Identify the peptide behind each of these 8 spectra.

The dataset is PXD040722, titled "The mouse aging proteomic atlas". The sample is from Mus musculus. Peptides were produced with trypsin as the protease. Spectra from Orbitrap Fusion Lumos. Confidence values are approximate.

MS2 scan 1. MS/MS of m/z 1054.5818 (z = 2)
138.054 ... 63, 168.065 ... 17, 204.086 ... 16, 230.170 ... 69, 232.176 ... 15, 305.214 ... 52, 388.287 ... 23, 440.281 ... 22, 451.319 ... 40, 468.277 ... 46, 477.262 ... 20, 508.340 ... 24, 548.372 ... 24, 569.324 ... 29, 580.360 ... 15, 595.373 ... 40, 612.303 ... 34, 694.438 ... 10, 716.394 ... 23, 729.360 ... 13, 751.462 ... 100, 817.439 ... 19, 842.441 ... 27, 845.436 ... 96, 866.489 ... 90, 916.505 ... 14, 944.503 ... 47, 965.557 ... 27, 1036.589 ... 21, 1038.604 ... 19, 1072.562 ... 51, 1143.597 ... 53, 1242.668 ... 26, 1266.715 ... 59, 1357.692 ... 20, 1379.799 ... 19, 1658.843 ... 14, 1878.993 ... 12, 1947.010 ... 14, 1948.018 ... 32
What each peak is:
- 305.214: whole tag
- 451.319: y1
- 477.262: b2
- 580.360: y2
- 729.360: y3
- 842.441: y4
- 1038.604: b4
- 1266.715: b6
- 1379.799: b7
Top candidate: [+304.2071]-GDK[+304.2071]ELDLC[+45.9877]EK[+304.2071] (90%)
Looks chimeric with: (tmtpro)-YTFEVQAVNGVSGK(tmtpro) [z=2] - y2 508.340, b2 569.324, y3 595.373, y4 694.438, b3 716.394, y5 751.462, b4 845.436, b5 944.503, b6 1072.562, b7 1143.597, b8 1242.668

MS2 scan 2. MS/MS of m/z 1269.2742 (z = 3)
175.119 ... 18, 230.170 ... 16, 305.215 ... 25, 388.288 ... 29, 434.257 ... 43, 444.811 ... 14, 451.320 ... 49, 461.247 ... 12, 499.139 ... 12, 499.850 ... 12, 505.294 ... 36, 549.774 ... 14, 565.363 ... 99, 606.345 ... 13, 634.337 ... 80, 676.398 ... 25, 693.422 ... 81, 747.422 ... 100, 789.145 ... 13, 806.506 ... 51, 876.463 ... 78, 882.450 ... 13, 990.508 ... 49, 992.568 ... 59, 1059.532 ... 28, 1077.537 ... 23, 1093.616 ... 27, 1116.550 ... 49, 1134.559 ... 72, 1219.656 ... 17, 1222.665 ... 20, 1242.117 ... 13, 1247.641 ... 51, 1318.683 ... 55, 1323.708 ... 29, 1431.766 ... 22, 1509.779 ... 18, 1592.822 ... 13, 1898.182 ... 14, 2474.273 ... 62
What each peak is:
- 305.215: whole tag
- 434.257: b1
- 451.320: y1
- 505.294: b2
- 565.363: y2
- 606.345: a3
- 634.337: b3
- 676.398: y3-NH3
- 693.422: y3
- 747.422: b4
- 806.506: y4
- 876.463: b5
- 990.508: b6
- 992.568: y6
- 1059.532: b7-H2O
- 1077.537: b7
- 1093.616: y7
- 1116.550: b8-H2O
- 1134.559: b8
- 1219.656: a9
- 1222.665: y8
- 1247.641: b9
- 1318.683: b10
- 1323.708: y9
- 1431.766: b11
- 1509.779: y11
Top candidate: (tmtpro)-EAELENSGLALYDGNDDADGETETGEIQNK(tmtpro) (99%)
Modifications: a TMTpro tag on the N-terminus and a TMTpro tag on K30
Precursor mass error: +1.6 ppm
Explained intensity: 82%
Bonds covered: 20 of 29

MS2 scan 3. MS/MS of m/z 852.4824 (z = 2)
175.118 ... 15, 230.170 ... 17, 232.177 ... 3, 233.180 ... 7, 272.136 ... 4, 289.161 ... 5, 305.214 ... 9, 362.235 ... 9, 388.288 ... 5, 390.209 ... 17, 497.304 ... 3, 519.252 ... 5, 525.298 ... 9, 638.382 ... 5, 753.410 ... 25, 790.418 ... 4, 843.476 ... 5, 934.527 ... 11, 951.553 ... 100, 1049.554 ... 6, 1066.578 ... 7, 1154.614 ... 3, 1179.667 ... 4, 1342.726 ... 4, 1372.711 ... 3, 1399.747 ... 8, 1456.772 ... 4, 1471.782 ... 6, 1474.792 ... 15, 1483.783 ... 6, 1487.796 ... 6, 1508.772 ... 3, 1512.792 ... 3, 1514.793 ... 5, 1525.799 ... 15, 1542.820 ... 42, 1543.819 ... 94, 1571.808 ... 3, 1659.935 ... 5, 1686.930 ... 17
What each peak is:
- 175.118: y1
- 272.136: y2-NH3
- 289.161: y2
- 305.214: whole tag
- 362.235: b1
- 390.209: y3
- 497.304: a2
- 519.252: y4
- 525.298: b2
- 638.382: b3
- 753.410: b4
- 843.476: precursor-H2O²⁺
- 934.527: y5-NH3
- 951.553: y5
- 1049.554: y6-NH3
- 1066.578: y6
- 1179.667: y7
- 1342.726: y8
Top candidate: (tmtpro)-GYLDK(tmtpro)ETNR (99%)
Modifications: a TMTpro tag on the N-terminus and a TMTpro tag on K5
Precursor mass error: +0.2 ppm
Explained intensity: 47%
Bonds covered: 8 of 8

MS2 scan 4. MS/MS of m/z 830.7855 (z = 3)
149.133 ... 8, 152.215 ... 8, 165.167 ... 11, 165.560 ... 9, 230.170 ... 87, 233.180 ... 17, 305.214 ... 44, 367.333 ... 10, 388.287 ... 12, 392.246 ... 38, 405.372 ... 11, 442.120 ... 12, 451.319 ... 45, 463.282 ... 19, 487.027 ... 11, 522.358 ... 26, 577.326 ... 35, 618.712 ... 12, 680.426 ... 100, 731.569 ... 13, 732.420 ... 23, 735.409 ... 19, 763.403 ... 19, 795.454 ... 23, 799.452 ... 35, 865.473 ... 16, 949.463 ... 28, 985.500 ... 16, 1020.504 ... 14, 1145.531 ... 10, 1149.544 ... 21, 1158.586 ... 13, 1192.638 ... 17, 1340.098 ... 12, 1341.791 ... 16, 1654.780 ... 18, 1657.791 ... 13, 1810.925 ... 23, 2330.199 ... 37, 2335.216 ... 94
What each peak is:
- 305.214: whole tag
- 392.246: b1
- 451.319: y1
- 463.282: b2
- 522.358: y2
- 577.326: b4
- 680.426: y4
- 735.409: a5
- 763.403: b5
- 795.454: y5
- 949.463: b7
- 1020.504: b8
- 1149.544: b9
- 1341.791: y8
- 1810.925: b13
Top candidate: (tmtpro)-SAGGWGEAEGGK(tmtpro)DGTAK(tmtpro) (99%)
Modifications: a TMTpro tag on the N-terminus, a TMTpro tag on K12 and a TMTpro tag on K17
Precursor mass error: +0.6 ppm
Explained intensity: 47%
Bonds covered: 11 of 16

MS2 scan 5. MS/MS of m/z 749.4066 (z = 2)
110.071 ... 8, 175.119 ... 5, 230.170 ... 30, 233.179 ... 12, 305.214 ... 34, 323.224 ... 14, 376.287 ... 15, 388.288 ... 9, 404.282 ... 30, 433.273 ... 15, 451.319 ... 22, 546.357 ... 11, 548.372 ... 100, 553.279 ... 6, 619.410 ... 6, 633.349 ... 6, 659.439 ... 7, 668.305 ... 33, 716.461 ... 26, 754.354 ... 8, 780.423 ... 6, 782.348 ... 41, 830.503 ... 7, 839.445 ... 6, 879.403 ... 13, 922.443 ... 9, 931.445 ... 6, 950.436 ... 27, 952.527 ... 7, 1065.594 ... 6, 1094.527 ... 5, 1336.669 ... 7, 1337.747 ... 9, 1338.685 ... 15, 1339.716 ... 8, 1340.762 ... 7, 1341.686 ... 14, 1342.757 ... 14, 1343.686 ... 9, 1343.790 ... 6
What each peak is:
- 305.214: whole tag
- 376.287: a1
- 404.282: b1
- 451.319: y1
- 548.372: y2
- 553.279: b2
- 619.410: y3
- 668.305: b3
- 716.461: y4
- 754.354: a4
- 782.348: b4
- 830.503: y5
- 879.403: b5
- 922.443: a6
- 950.436: b6
- 1094.527: y7
Top candidate: [+304.2071]-VC[+45.9877]DNPAPK[+304.2071] (90%)

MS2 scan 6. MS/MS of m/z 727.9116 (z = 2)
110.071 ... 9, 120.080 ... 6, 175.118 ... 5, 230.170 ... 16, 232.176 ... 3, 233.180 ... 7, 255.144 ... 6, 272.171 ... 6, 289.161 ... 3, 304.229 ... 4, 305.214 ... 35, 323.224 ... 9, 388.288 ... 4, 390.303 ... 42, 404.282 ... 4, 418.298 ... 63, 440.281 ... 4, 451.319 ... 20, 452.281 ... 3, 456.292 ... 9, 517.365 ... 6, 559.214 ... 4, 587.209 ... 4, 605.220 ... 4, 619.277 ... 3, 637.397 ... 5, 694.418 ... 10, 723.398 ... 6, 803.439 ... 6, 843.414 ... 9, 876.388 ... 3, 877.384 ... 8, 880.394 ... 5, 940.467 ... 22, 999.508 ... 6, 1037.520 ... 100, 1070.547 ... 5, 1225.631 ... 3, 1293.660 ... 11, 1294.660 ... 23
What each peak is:
- 305.214: whole tag
- 390.303: a1
- 418.298: b1
- 451.319: y1
- 587.209: PPC[+45.9877]GW internal
- 637.397: y2
- 694.418: y3
- 843.414: y4
- 940.467: y5
- 1037.520: y6
Top candidate: [+304.2071]-IPPC[+45.9877]GWK[+304.2071] (90%)

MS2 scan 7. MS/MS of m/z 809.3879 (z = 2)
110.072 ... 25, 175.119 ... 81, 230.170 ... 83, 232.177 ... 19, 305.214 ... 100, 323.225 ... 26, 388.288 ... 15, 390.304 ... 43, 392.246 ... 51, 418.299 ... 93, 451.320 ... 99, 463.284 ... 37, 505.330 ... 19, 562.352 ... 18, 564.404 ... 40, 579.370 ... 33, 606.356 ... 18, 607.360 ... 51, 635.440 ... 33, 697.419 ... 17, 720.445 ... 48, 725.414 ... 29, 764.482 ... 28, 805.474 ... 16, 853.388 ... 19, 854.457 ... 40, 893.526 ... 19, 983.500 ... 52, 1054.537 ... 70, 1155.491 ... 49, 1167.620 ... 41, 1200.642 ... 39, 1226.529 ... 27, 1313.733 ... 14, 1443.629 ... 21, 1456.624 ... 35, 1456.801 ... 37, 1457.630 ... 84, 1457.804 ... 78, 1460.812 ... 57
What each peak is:
- 175.119: y1
- 305.214: whole tag
- 392.246: b1
- 463.284: b2
- 853.388: b6
- 1155.491: y11
- 1226.529: y12
Top candidate: [+304.2071]-SAPC[+45.9877]GSLAFSGDR (90%)

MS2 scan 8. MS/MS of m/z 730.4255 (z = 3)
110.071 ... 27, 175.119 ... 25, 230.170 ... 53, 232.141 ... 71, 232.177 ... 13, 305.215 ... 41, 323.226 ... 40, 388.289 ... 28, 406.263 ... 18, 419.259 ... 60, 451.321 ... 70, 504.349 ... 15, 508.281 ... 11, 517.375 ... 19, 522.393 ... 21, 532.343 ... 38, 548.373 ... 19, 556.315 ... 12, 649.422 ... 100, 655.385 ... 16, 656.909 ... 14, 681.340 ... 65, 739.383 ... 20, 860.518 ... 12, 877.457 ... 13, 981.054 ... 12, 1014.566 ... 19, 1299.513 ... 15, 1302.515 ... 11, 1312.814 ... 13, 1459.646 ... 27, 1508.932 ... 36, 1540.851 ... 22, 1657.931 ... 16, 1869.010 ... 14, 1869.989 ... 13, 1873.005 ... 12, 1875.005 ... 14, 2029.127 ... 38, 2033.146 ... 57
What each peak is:
- 305.215: whole tag
- 419.259: b1
- 451.321: y1
- 504.349: a2
- 532.343: b2
- 649.422: y3
- 656.909: y7²⁺
- 681.340: b3
- 860.518: PVGSSK[+304.2071] internal
- 877.457: b5
- 1312.814: y7
- 1508.932: y9
- 1540.851: b9
- 1657.931: y10
Top candidate: [+304.2071]-NLC[+45.9877]PVGSSK[+304.2071]PTK[+304.2071] (90%)